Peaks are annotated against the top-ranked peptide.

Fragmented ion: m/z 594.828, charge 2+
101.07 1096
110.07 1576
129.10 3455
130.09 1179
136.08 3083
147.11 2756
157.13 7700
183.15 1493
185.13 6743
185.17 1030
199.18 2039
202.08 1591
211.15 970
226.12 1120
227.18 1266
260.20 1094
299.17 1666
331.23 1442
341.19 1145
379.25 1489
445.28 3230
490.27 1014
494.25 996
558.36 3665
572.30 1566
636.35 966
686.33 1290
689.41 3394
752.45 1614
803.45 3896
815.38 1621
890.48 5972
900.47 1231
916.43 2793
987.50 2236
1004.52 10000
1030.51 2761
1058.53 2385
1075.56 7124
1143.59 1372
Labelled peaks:
| m/z | ion |
|---|---|
| 129.10 | y1-H2O |
| 130.09 | y1-NH3 |
| 147.11 | y1 |
| 157.13 | a2 |
| 185.13 | b2 |
| 202.08 | internal-NS |
| 260.20 | y2 |
| 299.17 | b3 |
| 331.23 | y3 |
| 445.28 | y4 |
| 494.25 | y9-NH3 2+ |
| 558.36 | y5 |
| 689.41 | y6 |
| 803.45 | y7 |
| 890.48 | y8 |
| 987.50 | y9-NH3 |
| 1004.52 | y9 |
| 1058.53 | y10-NH3 |
| 1075.56 | y10 |
Matches:
1. IANSNMLNALK | secure, 99%
Explained intensity: 68%
Bonds covered: 10 of 10
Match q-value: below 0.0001
Observed mass: 1187.641 Da
Stretches of unproven order: none
Probably co-isolated: KHIPIYLTEDMVGHK [z=3] - y3 341.19, b3 379.25, y6 686.33, b6 752.45, y7 815.38, y8 916.43

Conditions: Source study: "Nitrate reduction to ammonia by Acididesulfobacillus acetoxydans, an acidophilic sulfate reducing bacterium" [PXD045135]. Source species: Acididesulfobacillus acetoxydans. Sample details: strain: DSM 29876; material: cells; medium: anoxic basal medium with glycerol and yeast extract; time: mid-exponential phase; treatment: nitrate as electron acceptor (20 mM nitrate). Protein digestion was performed with trypsin. The instrument was Orbitrap Exploris 480, and the fragmentation method was HCD.